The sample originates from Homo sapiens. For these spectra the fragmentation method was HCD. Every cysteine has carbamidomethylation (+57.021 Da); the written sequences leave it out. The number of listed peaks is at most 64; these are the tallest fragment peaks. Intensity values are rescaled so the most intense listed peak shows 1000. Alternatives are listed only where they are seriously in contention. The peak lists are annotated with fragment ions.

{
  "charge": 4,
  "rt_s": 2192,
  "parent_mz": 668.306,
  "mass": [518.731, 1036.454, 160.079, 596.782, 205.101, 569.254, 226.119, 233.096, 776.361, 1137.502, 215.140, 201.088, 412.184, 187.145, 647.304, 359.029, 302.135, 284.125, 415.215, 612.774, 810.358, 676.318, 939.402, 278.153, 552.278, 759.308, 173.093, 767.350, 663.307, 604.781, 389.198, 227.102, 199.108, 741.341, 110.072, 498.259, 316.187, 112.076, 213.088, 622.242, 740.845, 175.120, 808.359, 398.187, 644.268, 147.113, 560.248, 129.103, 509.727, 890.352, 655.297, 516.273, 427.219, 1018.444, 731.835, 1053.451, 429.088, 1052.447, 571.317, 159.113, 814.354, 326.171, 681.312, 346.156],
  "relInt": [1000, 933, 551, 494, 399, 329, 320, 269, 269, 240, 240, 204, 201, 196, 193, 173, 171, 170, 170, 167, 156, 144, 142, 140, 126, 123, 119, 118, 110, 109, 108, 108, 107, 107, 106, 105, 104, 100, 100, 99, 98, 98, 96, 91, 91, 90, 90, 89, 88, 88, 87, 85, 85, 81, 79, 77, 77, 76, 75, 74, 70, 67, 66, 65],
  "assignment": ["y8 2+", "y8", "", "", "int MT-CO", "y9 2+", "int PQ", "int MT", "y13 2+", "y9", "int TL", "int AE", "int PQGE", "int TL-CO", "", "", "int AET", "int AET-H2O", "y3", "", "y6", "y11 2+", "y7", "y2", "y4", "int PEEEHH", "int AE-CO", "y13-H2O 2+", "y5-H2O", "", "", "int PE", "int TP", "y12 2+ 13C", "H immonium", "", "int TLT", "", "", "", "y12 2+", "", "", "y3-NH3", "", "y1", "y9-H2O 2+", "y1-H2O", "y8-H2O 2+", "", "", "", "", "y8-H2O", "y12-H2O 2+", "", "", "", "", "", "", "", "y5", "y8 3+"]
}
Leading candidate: KMTPQGECSVAETLTPEEEHHMK via the M+1 peak (prob. 0.85); alternatively KMTPQ[Deamidated]GECSVAETLTPEEEHHMK (prob. 0.05)
Deamidation and a 13C precursor both add about 1 Da.
Mods: only the fixed ones
Calculated monoisotopic mass: 2668.1931 Da
Matched intensity: 70%
Cleavages seen: 12 of 22
Protein match: Rho guanine nucleotide exchange factor 38 (ARHGEF38, Q9NXL2)
Species: Homo sapiens
Measured neutral mass: 2669.195 Da (M+1 peak)
Stretches of unproven order: K1-V10, T13-L14